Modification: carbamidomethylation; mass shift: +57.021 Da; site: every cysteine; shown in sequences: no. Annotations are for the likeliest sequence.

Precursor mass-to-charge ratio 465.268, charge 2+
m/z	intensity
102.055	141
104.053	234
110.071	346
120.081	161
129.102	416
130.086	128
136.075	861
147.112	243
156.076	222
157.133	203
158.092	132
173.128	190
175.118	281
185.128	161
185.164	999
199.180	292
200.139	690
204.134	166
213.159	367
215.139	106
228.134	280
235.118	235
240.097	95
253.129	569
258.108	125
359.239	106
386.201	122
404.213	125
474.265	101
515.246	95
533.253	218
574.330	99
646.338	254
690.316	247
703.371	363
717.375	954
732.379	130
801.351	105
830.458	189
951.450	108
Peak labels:
  185.164 a2
  717.375 y6
  129.102 y1-18
  213.159 b2
  646.338 y5
  147.112 y1
  533.253 y4
  830.458 y7
  102.055 imm E
  130.086 y1-17
  404.213 y3
  386.201 y3-18
  515.246 y4-18
Likeliest peptide: VLALEQEK (99%)
Modifications: none
Chemical formula: C41H72N10O14
Calculated mass: 928.5229 Da
Intensity explained: 39%
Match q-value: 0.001
From protein: peptidylprolyl isomerase (LOC116308236, A0A6P8J4C0)
Position in protein: 649-656
Order not fixed by the main ion series: Q6-E7

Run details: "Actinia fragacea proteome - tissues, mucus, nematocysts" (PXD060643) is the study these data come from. The material is from Actinia fragacea. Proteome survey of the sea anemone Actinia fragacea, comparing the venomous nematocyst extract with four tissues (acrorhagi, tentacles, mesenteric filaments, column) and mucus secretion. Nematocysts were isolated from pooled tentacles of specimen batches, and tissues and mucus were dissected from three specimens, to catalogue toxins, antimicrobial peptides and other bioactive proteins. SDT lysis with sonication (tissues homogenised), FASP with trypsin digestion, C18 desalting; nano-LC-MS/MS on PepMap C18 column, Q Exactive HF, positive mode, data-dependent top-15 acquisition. Conditions of this sample: material: nematocysts; extract: SDT buffer protein extract, trypsin digest. Proteins were cut into peptides with trypsin. Instrument of acquisition: Q Exactive HF.